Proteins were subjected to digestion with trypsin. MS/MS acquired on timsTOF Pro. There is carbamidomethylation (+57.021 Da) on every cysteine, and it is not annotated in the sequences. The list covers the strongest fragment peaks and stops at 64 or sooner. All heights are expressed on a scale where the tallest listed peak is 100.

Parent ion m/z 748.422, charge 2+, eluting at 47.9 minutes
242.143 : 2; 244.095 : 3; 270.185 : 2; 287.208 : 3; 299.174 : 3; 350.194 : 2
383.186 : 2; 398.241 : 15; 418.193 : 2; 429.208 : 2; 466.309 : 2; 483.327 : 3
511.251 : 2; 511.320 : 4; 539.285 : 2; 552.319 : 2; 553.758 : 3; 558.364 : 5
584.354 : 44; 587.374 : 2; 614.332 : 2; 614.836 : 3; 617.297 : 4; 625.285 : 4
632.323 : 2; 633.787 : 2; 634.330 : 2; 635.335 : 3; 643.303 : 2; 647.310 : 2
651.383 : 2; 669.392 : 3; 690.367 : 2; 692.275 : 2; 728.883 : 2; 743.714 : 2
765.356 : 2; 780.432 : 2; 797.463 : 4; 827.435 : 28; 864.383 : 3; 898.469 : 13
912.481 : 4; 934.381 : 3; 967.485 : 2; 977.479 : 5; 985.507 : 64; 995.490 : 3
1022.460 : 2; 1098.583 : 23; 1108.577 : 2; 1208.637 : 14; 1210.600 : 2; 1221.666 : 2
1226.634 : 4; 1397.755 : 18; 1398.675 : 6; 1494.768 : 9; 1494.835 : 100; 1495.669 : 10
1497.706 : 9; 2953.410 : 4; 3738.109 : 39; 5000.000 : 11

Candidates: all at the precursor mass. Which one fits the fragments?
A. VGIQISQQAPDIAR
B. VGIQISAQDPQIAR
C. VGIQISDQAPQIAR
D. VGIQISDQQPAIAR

VGIQISAQDPQIAR, listed as B.

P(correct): 99%
Assignments: {"b3": 270.185, "b4": 398.241, "a5": 483.327, "b5": 511.320, "y5": 584.354, "b7-H2O": 651.383, "b7": 669.392, "y13-NH3 2+": 690.367, "b8-NH3": 780.432, "b8": 797.463, "y7": 827.435, "y8": 898.469, "b9": 912.481, "y9-H2O": 967.485, "y9": 985.507, "y10": 1098.583, "y11-H2O": 1208.637, "y11": 1226.634}